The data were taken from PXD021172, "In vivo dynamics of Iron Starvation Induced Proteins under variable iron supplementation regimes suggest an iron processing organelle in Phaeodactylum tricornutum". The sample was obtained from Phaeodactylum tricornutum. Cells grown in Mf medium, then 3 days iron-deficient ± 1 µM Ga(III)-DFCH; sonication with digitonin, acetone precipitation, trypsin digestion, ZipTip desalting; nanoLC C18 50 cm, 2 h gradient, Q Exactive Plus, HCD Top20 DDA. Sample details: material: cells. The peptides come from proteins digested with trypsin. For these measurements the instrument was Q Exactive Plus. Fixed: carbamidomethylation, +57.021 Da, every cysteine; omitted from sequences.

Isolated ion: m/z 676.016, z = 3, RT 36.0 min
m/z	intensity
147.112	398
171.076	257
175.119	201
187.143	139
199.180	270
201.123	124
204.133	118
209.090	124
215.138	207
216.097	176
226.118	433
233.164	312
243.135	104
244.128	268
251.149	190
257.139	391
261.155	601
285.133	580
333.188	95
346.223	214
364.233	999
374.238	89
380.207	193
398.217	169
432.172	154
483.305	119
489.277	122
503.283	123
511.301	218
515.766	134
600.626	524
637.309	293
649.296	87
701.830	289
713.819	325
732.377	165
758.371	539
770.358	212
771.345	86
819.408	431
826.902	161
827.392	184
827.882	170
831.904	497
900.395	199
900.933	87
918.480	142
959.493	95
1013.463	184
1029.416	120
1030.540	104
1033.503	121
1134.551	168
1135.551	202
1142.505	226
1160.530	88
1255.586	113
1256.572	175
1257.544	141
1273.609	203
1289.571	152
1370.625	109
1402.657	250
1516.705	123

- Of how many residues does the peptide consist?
  19 residues in total.

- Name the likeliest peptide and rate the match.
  {"LLHFLEGGEAGARGDEINK": "very high"}

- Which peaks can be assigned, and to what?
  [(147.11, "y1"), (199.18, "a2"), (215.14, "int(LE-CO)"), (243.14, "int(LE)"), (244.13, "y2-NH3"), (251.15, "int(LH)"), (257.14, "int(HF-CO)"), (261.16, "y2"), (285.13, "int(HF)"), (346.22, "b3-H2O"), (364.23, "b3"), (374.24, "y3"), (398.22, "int(LHF)"), (483.31, "a4"), (503.28, "y4"), (511.30, "b4"), (515.77, "y10(2+)"), (600.63, "y17(3+)"), (637.31, "y13(2+)"), (701.83, "y14(2+)"), (758.37, "y15(2+)"), (826.90, "b16(2+)"), (831.90, "y16(2+)"), (959.49, "y9"), (1256.57, "y13-NH3"), (1273.61, "y13"), (1402.66, "y14")]